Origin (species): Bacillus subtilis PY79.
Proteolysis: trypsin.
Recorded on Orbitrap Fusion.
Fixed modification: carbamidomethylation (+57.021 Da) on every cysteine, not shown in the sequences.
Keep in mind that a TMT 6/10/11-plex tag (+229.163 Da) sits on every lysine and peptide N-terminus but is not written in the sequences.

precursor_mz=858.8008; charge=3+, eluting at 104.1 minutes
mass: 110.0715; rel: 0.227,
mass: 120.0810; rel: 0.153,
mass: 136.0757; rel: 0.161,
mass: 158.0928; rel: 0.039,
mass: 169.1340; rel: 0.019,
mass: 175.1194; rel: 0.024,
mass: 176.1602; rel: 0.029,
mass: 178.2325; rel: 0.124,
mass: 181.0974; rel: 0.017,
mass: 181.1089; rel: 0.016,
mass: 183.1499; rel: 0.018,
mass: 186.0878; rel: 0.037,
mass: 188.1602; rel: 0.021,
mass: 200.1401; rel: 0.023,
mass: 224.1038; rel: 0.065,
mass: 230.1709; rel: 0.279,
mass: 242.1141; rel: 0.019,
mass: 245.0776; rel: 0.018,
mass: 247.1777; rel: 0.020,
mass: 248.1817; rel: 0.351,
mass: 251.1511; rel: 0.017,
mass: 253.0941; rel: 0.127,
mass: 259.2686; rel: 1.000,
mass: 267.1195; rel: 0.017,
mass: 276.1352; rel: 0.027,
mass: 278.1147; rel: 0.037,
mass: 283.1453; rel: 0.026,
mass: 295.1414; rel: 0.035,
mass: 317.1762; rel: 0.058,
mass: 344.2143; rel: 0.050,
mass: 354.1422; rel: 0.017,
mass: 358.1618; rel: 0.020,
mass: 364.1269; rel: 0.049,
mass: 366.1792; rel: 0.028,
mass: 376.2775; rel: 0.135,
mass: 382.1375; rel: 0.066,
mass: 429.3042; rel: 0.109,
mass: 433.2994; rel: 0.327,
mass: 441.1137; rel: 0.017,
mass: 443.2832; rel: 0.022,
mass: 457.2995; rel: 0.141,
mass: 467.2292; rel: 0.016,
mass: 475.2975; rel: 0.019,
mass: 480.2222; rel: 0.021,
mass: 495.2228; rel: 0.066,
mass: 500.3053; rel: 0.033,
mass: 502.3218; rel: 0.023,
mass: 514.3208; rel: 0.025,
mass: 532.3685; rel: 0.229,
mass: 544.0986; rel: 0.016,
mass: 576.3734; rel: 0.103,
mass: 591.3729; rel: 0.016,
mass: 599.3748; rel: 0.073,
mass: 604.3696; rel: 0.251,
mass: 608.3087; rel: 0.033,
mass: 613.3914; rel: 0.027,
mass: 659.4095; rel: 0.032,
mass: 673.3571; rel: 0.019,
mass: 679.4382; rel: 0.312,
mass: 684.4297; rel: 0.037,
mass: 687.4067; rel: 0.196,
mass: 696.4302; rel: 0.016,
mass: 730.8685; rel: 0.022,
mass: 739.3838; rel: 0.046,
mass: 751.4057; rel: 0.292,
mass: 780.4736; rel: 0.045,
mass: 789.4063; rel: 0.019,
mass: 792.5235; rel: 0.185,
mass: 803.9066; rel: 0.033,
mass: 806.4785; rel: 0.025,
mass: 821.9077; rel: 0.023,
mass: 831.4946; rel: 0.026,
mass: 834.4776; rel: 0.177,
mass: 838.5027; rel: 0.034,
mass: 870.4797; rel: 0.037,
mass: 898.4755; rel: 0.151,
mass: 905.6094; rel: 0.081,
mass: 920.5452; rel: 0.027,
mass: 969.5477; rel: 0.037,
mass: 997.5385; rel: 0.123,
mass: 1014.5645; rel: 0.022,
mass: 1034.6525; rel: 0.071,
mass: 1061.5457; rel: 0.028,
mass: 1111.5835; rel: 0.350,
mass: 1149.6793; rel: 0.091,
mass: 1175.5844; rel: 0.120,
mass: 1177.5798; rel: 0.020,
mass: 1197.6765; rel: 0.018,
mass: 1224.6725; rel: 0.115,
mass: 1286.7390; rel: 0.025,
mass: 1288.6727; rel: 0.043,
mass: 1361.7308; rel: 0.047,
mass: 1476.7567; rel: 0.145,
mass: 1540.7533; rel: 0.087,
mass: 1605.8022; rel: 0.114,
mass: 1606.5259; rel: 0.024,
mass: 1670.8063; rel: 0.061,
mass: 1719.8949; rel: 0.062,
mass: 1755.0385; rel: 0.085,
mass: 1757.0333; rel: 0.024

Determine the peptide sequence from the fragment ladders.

The precursor ion (m/z 858.8008, charge 3+) has a neutral mass of 2573.381 Da.

y series, read from the C-terminus, starting from water plus a proton (19.018):
y1 376.2775: +357.2597 = K(+229.16)
y2 433.2994: +57.0219 = G
y3 532.3685: +99.0691 = V
y4 679.4382: +147.0697 = F
y5 792.5235: +113.0853 = L/I
y6 905.6094: +113.0859 = L/I
y7 1034.6525: +129.0431 = E
y8 1149.6793: +115.0268 = D
y9 1286.7390: +137.0597 = H
From the last y ion to the whole peptide (MH+): 1287.65 = an unread stretch

b ions: N-terminus first, starting mass one proton (1.007):
b 344.2143: +343.2070 = maybe N, or G + G, after taking off the terminal +229.16
b 457.2995: +113.0852 = L/I
b 604.3696: +147.0701 = F
b 751.4057: +147.0361 = M(+15.99)
b 898.4755: +147.0698 = F
b 1061.5457: +163.0702 = Y
b 1175.5844: +114.0387 = N
b 1288.6727: +113.0883 = L/I
b 1540.7533: +252.0806 = possibly D + H (order not shown)

Together the steps give {343.2070}LFM(ox)FYNLHDELLFVGK, with each open stretch written as its mass. Mass does not tell L from I, so L stands for either.

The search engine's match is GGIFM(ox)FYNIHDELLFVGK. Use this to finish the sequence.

343.2070: (tmt)-GG, 343.206 by calculation
The whole peptide comes to 2573.376 Da, against 2573.381 measured.

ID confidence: 99%
Peak labels: 376.2775 y1, 433.2994 y2, 532.3685 y3, 679.4382 y4, 792.5235 y5, 905.6094 y6, 1034.6525 y7, 1149.6793 y8, 1286.7390 y9, 344.2143 b2, 457.2995 b3, 604.3696 b4, 751.4057 b5, 898.4755 b6, 1061.5457 b7, 1175.5844 b8, 1288.6727 b9, 1540.7533 b11, 687.4067 b5-CH4SO, 834.4776 b6-CH4SO, 997.5385 b7-CH4SO, 1111.5835 b8-CH4SO, 1224.6725 b9-CH4SO, 1361.7308 b10-CH4SO, 1476.7567 b11-CH4SO, 1605.8022 b12-CH4SO, 429.3042 a3, 576.3734 a4, 870.4797 a6, 358.1618 int. DEL, 364.1269 int. HDE-H2O, 366.1792 int. IHD, 382.1375 int. HDE, 480.2222 int. NIHD, 495.2228 int. IHDE, 110.0715 imm. H, 120.0810 imm. F, 136.0757 imm. Y, 230.1709 cleaved tag